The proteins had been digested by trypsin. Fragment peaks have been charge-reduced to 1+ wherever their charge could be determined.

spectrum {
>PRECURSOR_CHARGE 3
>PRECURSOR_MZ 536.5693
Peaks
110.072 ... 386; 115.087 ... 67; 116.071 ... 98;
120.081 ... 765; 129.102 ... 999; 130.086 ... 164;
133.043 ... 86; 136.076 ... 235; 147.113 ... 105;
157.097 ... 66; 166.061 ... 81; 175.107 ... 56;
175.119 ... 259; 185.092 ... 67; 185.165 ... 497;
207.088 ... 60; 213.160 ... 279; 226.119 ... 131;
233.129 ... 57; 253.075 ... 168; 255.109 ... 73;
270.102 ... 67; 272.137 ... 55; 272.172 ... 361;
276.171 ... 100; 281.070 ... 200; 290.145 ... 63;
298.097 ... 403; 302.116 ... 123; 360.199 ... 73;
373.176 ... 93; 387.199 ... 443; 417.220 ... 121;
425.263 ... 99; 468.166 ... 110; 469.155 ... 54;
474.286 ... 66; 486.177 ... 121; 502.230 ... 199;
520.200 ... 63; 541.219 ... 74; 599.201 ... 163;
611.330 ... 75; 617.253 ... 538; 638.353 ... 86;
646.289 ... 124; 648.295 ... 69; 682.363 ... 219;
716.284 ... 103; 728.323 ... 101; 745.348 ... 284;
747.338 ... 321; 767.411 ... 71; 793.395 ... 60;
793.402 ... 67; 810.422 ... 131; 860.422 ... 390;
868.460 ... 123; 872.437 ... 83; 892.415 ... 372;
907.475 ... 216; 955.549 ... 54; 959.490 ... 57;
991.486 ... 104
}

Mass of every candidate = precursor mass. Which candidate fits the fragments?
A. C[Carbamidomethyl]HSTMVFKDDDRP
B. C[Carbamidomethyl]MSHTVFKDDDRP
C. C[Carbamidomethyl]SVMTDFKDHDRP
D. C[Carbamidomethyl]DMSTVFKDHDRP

C[Carbamidomethyl]HSTMVFKDDDRP, candidate A. Matching the b and y ions to the spectrum gives 12 for A, 10 for B, 3 for C and 3 for D.

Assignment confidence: 99%
Marked peaks:
116.071  y(1)
272.172  y(2)
387.199  y(3)
502.230  y(4)
617.253  y(5)
745.348  y(6)
373.176  y(6)(2+)
892.415  y(7)
991.486  y(8)
298.097  b(2)
486.177  b(4)
716.284  b(6)
728.323  y(6)-17
468.166  b(4)-18
599.201  b(5)-18
133.043  a(1)
270.102  a(2)
272.137  int DR
276.171  int FK
110.072  imm. H
120.081  imm. F